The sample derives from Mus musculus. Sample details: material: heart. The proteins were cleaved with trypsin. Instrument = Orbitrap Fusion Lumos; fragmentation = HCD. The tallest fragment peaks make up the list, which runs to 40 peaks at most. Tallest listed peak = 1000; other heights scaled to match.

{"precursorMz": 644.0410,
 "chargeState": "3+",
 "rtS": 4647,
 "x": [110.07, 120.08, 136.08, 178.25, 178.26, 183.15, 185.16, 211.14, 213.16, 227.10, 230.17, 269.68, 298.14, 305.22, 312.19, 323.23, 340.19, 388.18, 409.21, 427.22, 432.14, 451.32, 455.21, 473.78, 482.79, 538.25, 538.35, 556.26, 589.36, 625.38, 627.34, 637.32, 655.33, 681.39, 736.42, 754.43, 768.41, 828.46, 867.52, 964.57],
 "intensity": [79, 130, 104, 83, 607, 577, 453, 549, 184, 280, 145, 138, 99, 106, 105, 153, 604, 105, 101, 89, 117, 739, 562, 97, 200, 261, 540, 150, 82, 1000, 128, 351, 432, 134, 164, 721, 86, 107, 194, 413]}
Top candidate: LVPELDTVVPLESSK[+304.2071] - 0.99
PTMs: a TMTpro tag on K15; Molecular formula: C81[13C]7H149N17[15N]2O28; Precursor error: +0.9 ppm; Explained intensity: 74%; Cleavages seen: 8 of 14; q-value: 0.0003; Neutral mass: 1929.101 Da; Stretches of unproven order: L1-V2, P3-T7
Marked peaks: {"183.15": "internal PL-CO", "185.16": "a2", "211.14": "internal PL", "213.16": "b2", "227.10": "internal PE", "269.68": "y2²⁺", "305.22": "intact tag", "340.19": "internal PEL", "427.22": "internal PLES", "451.32": "y1", "455.21": "internal PELD", "473.78": "y6-H2O²⁺", "482.79": "y6²⁺", "538.35": "y2", "556.26": "internal PELDT", "625.38": "y3", "655.33": "internal PELDTV", "736.42": "y4-H2O", "754.43": "y4", "768.41": "b7", "867.52": "y5", "964.57": "y6"}